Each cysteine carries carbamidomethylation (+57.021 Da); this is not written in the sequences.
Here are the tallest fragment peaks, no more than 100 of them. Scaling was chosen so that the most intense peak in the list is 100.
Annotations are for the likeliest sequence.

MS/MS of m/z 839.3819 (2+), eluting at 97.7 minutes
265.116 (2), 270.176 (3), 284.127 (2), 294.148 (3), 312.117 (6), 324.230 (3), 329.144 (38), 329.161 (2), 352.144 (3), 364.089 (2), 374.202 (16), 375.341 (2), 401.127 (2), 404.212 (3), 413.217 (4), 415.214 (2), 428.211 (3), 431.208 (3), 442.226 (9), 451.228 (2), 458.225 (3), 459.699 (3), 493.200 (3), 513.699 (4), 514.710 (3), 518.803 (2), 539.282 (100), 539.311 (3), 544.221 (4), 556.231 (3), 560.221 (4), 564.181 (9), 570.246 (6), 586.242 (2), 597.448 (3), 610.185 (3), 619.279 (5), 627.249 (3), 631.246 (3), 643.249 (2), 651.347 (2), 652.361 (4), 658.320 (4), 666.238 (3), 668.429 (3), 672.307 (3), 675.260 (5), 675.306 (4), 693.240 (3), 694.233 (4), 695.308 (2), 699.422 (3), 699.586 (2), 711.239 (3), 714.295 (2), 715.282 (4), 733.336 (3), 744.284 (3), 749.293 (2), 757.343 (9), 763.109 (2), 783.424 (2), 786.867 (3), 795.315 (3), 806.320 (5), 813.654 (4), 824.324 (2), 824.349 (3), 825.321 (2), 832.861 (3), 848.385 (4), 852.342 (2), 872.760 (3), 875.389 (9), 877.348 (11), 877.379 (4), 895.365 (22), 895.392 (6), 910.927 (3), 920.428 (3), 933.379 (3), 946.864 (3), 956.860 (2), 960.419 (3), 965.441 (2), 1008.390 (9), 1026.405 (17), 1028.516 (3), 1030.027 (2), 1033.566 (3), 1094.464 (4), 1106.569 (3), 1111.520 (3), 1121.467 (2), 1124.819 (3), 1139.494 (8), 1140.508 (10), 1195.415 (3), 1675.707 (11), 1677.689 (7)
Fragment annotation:
329.14 → y2
442.23 → y3
539.28 → y4
652.36 → y5
783.42 → y6
265.12 → b2
352.14 → b3
711.24 → b6
824.32 → b7
895.37 → b8
1026.41 → b9
1139.49 → b10
564.18 → b5-H2O
693.24 → b6-H2O
806.32 → b7-H2O
877.35 → b8-H2O
1008.39 → b9-H2O
1121.47 → b10-H2O
374.20 → internal-PIY
413.22 → internal-AMIP
825.32 → b7 isotope
Putative IDs:
#1 TYSDDELAMIPIYF (confidence 99%)
PTMs: none
Bonds covered: 9 of 13
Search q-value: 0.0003
Observed mass: 1676.749 Da
Termini: one end was not made by the enzyme

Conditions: Enzymatic digestion was performed using trypsin.